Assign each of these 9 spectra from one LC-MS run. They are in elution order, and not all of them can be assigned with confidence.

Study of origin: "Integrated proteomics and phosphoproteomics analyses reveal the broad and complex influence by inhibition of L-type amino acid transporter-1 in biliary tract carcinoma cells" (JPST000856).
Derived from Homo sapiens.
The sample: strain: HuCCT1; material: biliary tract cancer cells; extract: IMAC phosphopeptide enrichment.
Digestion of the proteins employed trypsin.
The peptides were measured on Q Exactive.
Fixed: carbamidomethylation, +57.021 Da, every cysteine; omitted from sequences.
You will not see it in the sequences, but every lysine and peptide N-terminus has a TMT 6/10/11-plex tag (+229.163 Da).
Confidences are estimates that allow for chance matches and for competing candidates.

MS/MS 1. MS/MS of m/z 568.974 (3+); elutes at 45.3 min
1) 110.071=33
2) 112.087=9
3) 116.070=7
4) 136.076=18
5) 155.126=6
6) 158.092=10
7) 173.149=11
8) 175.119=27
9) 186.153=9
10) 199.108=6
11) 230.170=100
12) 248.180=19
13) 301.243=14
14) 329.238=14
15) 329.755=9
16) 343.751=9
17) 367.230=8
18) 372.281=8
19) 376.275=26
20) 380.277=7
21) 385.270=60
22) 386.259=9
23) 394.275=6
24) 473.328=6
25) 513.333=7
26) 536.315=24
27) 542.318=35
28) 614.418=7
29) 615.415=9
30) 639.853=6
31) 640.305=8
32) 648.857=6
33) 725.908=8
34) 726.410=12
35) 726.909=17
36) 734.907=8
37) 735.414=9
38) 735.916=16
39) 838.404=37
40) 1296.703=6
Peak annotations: y1 +R = 175.119, y5 = 640.305, y7 +PT = 838.404, b1 +V = 329.238, b2 2+ +K = 343.751, y1-NH3 = 158.092, y9-H3PO4 2+ = 639.853, b3-H3PO4 2+ = 385.270, a1 = 301.243, parent-H3PO4 3+ = 536.315, immonium R-NH3 = 112.087, immonium Y = 136.076, intact tag = 230.170
Interpretation: VKT(ph)PTSQSYR
Match probability: 98%
Modifications: phosphorylation on T3; Calculated mass: 1703.9013 Da

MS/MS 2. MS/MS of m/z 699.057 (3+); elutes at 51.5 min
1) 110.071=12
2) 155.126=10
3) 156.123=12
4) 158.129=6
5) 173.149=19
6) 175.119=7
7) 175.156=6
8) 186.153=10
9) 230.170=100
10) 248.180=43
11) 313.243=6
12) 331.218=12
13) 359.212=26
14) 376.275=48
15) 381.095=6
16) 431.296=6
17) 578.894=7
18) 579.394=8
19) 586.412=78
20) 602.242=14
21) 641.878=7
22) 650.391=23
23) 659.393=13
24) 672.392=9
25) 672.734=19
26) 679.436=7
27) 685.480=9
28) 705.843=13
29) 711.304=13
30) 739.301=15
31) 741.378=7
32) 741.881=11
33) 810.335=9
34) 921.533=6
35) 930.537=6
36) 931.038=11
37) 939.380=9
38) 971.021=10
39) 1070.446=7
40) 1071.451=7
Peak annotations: y1 +K = 376.275, y3 +PI = 586.412, y4 +V = 685.480, y7 2+ +GGK = 578.894, b1 +E = 359.212, b2 +Y(ph) = 602.242, b3 +H = 739.301, b4 +A = 810.335, b5 +E = 939.380, b8 2+ +GGK = 705.843, a1 = 331.218, a3 = 711.304, internal Y(ph)H = 381.095, immonium H = 110.071, intact tag = 230.170, y7 2+ isotope = 579.394
Interpretation: EY(ph)HAEGGKVPIK
Match probability: 99%
Modifications: phosphorylation on Y2; Calculated mass: 2094.1483 Da

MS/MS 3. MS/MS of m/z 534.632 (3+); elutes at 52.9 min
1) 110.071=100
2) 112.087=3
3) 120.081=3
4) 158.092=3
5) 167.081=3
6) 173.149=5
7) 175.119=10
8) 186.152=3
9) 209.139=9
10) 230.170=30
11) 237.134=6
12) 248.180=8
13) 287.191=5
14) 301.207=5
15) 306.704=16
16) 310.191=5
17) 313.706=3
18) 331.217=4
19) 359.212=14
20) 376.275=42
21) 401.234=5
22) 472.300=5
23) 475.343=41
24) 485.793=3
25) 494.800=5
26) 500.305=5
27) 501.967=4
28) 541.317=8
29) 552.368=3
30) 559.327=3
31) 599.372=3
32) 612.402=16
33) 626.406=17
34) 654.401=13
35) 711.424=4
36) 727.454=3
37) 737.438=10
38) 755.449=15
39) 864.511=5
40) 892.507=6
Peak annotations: y1 +K = 376.275, y2 +V = 475.343, y3 +H = 612.402, y3 2+ = 306.704, b1 +E = 359.212, b2 +I = 472.300, b3 +S = 559.327, b3-H2O = 541.317, b4-H2O = 654.401, b5-H3PO4 = 755.449, b6-H3PO4 = 892.507, a1 = 331.217, parent-H3PO4 3+ = 501.967, internal HV-CO = 209.139, internal HV = 237.134, immonium H = 110.071, intact tag = 230.170
Interpretation: EISIT(ph)HHVK
Match probability: 80%
Other candidates: EIS(ph)ITHHVK, probability 20%
These differ only in where the modification sits.

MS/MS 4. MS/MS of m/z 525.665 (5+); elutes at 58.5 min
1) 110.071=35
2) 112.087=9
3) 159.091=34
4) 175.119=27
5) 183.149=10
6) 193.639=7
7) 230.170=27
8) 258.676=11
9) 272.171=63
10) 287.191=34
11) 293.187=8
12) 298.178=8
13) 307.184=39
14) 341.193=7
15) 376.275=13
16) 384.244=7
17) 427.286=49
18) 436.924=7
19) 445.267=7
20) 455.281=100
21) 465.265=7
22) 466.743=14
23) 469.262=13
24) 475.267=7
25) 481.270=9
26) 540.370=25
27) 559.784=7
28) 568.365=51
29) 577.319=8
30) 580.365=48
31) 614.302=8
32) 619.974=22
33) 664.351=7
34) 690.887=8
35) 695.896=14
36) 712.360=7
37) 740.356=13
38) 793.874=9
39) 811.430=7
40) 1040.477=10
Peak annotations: y1 +R = 175.119, y2 +P = 272.171, b1 +G = 287.191, b2 +P = 384.244, b3 +A = 455.281, b4 +L = 568.365, y3-H3PO4 = 341.193, y9-H3PO4 2+ = 466.743, y10-H3PO4 2+ = 559.784, a3 = 427.286, a4 = 540.370, internal PIRDEE = 740.356, immonium H = 110.071, immonium R-NH3 = 112.087, immonium W = 159.091, intact tag = 230.170
Interpretation: GPALTPIRDEEWGGHSPRS(ph)PR
Match probability: 85%
Other candidates: GPALTPIRDEEWGGHS(ph)PRSPR, probability 5%
These differ only in where the modification sits.
Modifications: phosphorylation on S19; Calculated mass: 2623.2859 Da

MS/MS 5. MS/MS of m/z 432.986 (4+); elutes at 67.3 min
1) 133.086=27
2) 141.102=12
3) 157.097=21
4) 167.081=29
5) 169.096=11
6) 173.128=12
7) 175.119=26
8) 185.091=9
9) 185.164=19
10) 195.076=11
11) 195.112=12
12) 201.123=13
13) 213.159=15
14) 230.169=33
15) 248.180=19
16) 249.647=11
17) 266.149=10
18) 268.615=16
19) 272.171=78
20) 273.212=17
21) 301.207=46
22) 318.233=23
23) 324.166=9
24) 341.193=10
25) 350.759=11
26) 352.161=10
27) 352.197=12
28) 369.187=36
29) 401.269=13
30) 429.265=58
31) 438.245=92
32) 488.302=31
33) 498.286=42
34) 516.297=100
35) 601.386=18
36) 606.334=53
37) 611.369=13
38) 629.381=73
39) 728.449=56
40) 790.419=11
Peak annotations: y1 +R = 175.119, y2 +P = 272.171, y4 2+ +PS(ph) = 268.615, b1 +A = 301.207, b2 +Q = 429.265, b3 +S = 516.297, b4 +L = 629.381, b5 +V = 728.449, y3-H3PO4 = 341.193, y4-H3PO4 = 438.245, y6-H3PO4 = 606.334, y7-H3PO4 2+ = 352.197, y8-H3PO4 = 790.419, b3-H2O = 498.286, b4-H2O = 611.369, a1 = 273.212, a2 = 401.269, a3 = 488.302, a4 = 601.386, internal PA-CO = 141.102, internal SP-CO = 157.097, internal SP-H2O = 167.081, internal PA = 169.096, internal SL-CO = 173.128, internal SP = 185.091, internal LV-CO = 185.164, internal PP = 195.112, internal SL = 201.123, internal LV = 213.159, internal PPA = 266.149, intact tag = 230.169
Interpretation: AQSLVISPPAPS(ph)PR
Match probability: 99%
Modifications: phosphorylation on S12; Calculated mass: 1727.9174 Da

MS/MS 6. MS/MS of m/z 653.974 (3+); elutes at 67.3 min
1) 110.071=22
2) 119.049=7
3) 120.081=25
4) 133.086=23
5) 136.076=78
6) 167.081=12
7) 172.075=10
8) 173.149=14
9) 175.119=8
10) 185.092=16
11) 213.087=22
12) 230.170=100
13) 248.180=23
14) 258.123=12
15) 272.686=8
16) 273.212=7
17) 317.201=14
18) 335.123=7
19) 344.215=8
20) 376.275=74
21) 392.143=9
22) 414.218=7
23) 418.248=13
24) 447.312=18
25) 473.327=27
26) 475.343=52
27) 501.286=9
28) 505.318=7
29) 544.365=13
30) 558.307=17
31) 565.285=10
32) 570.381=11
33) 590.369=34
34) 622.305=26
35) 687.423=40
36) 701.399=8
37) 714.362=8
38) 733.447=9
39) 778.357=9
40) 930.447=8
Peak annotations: y1 +K = 376.275, y2 +V = 475.343, y3 +D = 590.369, y4 +P = 687.423, y4 2+ = 344.215, b1 +S = 317.201, b2 +T = 418.248, b3 +M(ox) = 565.285, b4 +G = 622.305, b3-CH4SO = 501.286, b4-CH4SO = 558.307, b6-H3PO4 = 778.357, internal PD-CO = 185.092, internal PD = 213.087, immonium F = 120.081, immonium Y = 136.076, intact tag = 230.170
Interpretation: STM(ox)GS(ph)SFSYPDVK
Match probability: 30%
Other candidates: STM(ox)GSS(ph)FSYPDVK, probability 30%; STM(ox)GSSFSY(ph)PDVK, probability 15%; STM(ox)GSSFS(ph)YPDVK, probability 10%
These differ only in where the modification sits.

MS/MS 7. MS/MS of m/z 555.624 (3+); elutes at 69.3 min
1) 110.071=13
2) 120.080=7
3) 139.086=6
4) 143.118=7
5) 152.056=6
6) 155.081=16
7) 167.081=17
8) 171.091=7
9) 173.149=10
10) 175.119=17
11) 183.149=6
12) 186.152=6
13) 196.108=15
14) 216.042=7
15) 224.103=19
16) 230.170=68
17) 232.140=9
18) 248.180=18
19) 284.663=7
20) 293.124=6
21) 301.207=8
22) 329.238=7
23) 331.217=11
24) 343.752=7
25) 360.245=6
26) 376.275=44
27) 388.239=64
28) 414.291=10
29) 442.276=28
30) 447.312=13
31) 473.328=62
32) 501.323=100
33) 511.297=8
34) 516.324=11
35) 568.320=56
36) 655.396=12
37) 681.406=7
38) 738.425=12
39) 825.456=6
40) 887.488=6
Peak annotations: y1 +R = 175.119, y2 +G = 232.140, y4 +PL = 442.276, b1 +T = 331.217, b2 +G = 388.239, b3 +I = 501.323, b5 +PG = 655.396, y5-H3PO4 = 511.297, y6-H3PO4 = 568.320, y6-H3PO4 2+ = 284.663, y7-H3PO4 = 681.406, y8-H3PO4 = 738.425, y9-H3PO4 = 825.456, a2 = 360.245, a3 = 473.328, internal PG = 155.081, intact tag = 230.170
Interpretation: TGIPGSSGLGS(ph)PLGR
Match probability: 99%
Modifications: phosphorylation on S11; Calculated mass: 1663.8497 Da

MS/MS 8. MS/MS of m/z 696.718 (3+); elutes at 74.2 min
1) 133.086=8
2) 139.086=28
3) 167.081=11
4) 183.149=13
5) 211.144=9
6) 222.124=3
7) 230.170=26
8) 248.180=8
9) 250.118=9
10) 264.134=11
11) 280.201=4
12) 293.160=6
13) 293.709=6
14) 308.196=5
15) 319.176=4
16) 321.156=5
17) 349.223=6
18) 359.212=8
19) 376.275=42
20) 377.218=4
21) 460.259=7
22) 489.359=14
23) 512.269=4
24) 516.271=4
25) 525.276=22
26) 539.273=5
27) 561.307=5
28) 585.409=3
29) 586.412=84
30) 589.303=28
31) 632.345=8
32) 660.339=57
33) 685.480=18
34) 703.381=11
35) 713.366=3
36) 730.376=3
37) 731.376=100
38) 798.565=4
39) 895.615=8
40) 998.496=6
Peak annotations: y1 +K = 376.275, y2 +L = 489.359, y3 +P = 586.412, y3 2+ = 293.709, y4 +V = 685.480, y5 +I = 798.565, y6 +P = 895.615, b1 +E = 359.212, b2 +T = 460.259, b3 +E = 589.303, b4 +A = 660.339, b5 +A = 731.376, b5-H2O = 713.366, b8-H3PO4 = 998.496, a3 = 561.307, a4 = 632.345, a5 = 703.381, internal PI-CO = 183.149, internal PI = 211.144, internal PPI = 308.196, intact tag = 230.170
Interpretation: ETEAAPTS(ph)PPIVPLK
Match probability: 80%
Other candidates: ETEAAPT(ph)SPPIVPLK, probability 15%
These differ only in where the modification sits.

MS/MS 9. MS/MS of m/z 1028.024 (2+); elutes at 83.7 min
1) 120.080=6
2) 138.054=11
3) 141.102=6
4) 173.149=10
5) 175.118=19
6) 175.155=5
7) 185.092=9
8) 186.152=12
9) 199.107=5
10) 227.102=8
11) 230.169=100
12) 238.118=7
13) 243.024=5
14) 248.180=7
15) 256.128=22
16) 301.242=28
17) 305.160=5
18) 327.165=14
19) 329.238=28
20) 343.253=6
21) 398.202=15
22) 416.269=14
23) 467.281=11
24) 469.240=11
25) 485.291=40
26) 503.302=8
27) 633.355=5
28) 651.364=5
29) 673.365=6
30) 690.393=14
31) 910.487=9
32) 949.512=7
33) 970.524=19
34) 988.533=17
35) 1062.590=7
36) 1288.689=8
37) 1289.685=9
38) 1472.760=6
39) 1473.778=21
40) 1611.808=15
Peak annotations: y1 +R = 175.118, y6 = 690.393, y9 +GTT = 949.512, y10 +L = 1062.590, y12 +PE = 1288.689, b1 +V = 329.238, b2 +S = 416.269, b3 +S = 503.302, y2-NH3 = 305.160, y6-NH3 = 673.365, b3-H2O = 485.291, a1 = 301.242, internal PAS-H2O = 238.118, internal PAS = 256.128, immonium F = 120.080, intact tag = 230.169, y12 isotope = 1289.685
Interpretation: VSSPS(ph)PELGTTPASIFR
Match probability: 50%
Other candidates: VSS(ph)PSPELGTTPASIFR, probability 50%
These differ only in where the modification sits.